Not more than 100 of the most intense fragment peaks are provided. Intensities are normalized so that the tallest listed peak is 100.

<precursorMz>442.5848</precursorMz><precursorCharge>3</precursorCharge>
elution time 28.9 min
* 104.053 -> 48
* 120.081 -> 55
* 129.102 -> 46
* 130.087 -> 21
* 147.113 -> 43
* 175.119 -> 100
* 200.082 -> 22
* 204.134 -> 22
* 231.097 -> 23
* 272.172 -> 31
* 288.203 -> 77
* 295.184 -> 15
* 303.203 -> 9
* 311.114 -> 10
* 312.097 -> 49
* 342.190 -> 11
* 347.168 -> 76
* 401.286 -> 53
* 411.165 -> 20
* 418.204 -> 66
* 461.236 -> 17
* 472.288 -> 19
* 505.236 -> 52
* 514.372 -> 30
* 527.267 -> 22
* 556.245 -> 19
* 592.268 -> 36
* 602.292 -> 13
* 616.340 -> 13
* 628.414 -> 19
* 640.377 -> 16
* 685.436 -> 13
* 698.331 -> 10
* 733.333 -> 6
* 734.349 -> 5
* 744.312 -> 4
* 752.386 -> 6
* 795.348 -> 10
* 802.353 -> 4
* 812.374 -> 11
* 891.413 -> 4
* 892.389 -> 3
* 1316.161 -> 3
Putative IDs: {"ARNANNGNLLLR": "99%"}
Monoisotopic mass: 1324.7324 Da; Precursor mass error: +0.1 ppm; Bond coverage: 8 of 11; Species: Mus musculus; Neutral mass: 1324.733 Da
Assigned peaks: 175.119 y1, 288.203 y2, 401.286 y3, 514.372 y4, 628.414 y5, 685.436 y6, 342.190 b3, 527.267 b5, 698.331 b7, 812.374 b8, 795.348 b8-NH3

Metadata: Organism: Mus musculus. Sample details: material: nuclear extract; extract: GFP-trap immunoprecipitate. The peptides result from digestion with trypsin. Data were collected with HCD fragmentation on Q Exactive HF-X.